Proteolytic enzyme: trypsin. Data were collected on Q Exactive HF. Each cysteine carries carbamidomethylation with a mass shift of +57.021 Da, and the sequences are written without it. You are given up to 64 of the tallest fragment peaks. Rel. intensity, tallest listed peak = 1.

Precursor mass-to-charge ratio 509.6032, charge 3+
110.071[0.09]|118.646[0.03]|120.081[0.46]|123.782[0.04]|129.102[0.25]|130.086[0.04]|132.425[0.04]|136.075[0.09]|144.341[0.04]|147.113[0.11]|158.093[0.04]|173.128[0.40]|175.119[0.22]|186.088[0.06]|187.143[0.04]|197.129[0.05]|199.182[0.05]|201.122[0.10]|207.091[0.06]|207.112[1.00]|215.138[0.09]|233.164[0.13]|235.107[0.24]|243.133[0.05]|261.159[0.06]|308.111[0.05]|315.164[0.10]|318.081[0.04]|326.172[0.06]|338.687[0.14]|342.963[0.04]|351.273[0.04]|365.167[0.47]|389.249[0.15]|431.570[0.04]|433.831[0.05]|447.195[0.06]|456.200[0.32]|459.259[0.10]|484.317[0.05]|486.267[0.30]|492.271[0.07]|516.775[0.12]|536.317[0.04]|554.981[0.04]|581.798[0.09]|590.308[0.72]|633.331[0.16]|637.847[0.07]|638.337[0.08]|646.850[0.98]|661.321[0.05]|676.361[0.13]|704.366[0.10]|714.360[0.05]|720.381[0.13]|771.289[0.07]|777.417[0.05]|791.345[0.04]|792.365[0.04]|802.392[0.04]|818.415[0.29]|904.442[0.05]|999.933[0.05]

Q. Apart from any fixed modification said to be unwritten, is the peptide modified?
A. No modification to report.

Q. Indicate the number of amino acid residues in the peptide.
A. Residue count: 12.

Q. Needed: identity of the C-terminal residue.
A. Arginine, symbol R.

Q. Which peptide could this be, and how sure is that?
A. SFLFDREKDTLR
Match confidence: very high, 99%

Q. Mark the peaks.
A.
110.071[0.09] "unknown"|118.646[0.03] "unknown"|120.081[0.46] "F immonium"|123.782[0.04] "unknown"|129.102[0.25] "unknown"|130.086[0.04] "unknown"|132.425[0.04] "unknown"|136.075[0.09] "unknown"|144.341[0.04] "unknown"|147.113[0.11] "unknown"|158.093[0.04] "y1-NH3"|173.128[0.40] "unknown"|175.119[0.22] "y1"|186.088[0.06] "unknown"|187.143[0.04] "int TL-CO"|197.129[0.05] "int TL-H2O"|199.182[0.05] "unknown"|201.122[0.10] "unknown"|207.091[0.06] "unknown"|207.112[1.00] "a2"|215.138[0.09] "int TL"|233.164[0.13] "int FL-CO"|235.107[0.24] "b2"|243.133[0.05] "unknown"|261.159[0.06] "int FL"|308.111[0.05] "unknown"|315.164[0.10] "unknown"|318.081[0.04] "unknown"|326.172[0.06] "unknown"|338.687[0.14] "unknown"|342.963[0.04] "unknown"|351.273[0.04] "unknown"|365.167[0.47] "unknown"|389.249[0.15] "y3"|431.570[0.04] "y10+++"|433.831[0.05] "unknown"|447.195[0.06] "unknown"|456.200[0.32] "unknown"|459.259[0.10] "y7++"|484.317[0.05] "unknown"|486.267[0.30] "y4-H2O"|492.271[0.07] "unknown"|516.775[0.12] "y8++"|536.317[0.04] "unknown"|554.981[0.04] "unknown"|581.798[0.09] "y9-NH3++"|590.308[0.72] "y9++"|633.331[0.16] "unknown"|637.847[0.07] "y10-H2O++"|638.337[0.08] "y10-NH3++"|646.850[0.98] "y10++"|661.321[0.05] "unknown"|676.361[0.13] "unknown"|704.366[0.10] "unknown"|714.360[0.05] "unknown"|720.381[0.13] "y11++"|771.289[0.07] "unknown"|777.417[0.05] "unknown"|791.345[0.04] "unknown"|792.365[0.04] "unknown"|802.392[0.04] "unknown"|818.415[0.29] "unknown"|904.442[0.05] "unknown"|999.933[0.05] "unknown"
Probable second peptide in the scan: SINAFPVDR, charge 2, m/z 509.77; its peaks: b2 201.122, b3 315.164, y5 633.331, y6 704.366, y7 818.415